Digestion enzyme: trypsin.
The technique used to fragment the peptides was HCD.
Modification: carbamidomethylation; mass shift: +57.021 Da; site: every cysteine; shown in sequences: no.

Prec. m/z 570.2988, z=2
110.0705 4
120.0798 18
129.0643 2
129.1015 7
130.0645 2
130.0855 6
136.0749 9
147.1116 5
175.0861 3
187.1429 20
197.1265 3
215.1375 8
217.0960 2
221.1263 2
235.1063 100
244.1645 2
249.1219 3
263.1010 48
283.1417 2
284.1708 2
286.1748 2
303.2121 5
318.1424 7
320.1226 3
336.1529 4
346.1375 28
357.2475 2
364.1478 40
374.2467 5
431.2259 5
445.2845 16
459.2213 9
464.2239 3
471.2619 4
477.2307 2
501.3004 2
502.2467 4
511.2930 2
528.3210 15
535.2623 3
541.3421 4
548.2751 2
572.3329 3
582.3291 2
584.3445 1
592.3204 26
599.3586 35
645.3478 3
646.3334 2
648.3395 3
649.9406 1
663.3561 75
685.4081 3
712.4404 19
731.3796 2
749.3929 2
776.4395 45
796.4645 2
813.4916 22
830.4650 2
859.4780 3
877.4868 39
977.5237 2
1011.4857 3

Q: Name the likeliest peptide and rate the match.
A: DFTLAM[+15.9949]AARK
Chance of being right: 99%
Other contenders: none close

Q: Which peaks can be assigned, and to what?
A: 147.1116 y1, 303.2121 y2, 374.2467 y3, 445.2845 y4, 592.3204 y5, 663.3561 y6, 776.4395 y7, 877.4868 y8, 263.1010 b2, 364.1478 b3, 477.2307 b4, 129.1015 y1-18, 130.0855 y1-17, 528.3210 y5-64, 599.3586 y6-64, 646.3334 y6-17, 712.4404 y7-64, 813.4916 y8-64, 859.4780 y8-18, 346.1375 b3-18, 459.2213 b4-18, 235.1063 a2, 336.1529 a3, 187.1429 int. TL-28, 197.1265 int. TL-18, 215.1375 int. TL, 221.1263 int. FT-28, 249.1219 int. FT, 286.1748 int. TLA, 120.0798 imm F

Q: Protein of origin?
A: Olfactomedin-like protein 3 (OLFML3, Q9NRN5), residues 188 to 197.

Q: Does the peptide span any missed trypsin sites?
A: The missed-cleavage count is 1, with no cut after R9.